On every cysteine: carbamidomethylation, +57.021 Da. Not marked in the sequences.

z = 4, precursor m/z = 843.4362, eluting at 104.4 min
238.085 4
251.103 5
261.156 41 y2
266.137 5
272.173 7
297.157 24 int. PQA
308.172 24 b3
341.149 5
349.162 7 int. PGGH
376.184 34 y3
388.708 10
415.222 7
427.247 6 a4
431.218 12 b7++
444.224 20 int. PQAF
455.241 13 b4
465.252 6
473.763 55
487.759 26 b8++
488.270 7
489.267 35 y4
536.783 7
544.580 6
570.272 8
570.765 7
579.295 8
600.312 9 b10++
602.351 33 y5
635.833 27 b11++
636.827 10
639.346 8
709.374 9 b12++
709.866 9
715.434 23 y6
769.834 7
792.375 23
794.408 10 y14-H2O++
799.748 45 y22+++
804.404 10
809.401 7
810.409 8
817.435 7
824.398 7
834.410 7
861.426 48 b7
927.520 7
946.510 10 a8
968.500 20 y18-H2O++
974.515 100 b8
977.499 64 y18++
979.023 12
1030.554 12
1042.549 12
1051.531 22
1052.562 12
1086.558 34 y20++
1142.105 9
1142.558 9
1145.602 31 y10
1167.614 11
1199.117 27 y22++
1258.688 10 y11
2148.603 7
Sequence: VAHFKDYIPQAFPGGHSM(ox)ILDSEVLLIDNK
How sure: high, 90%
PTMs: oxidation on M18
Formula: C154H236N38O45S
Calculated mass: 3369.7067 Da
Explained intensity: 67%
Protein match: DNA ligase 3 (LIG3, P49916)
Residues: 538-567
Taxon: Homo sapiens

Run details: Taxonomy: Homo sapiens. Conditions of this sample: treatment: SP1 motif DNA; method: label-free; reduction/alkylation: DTT and iodoacetamide. The protease here was trypsin. The fragmentation method was HCD.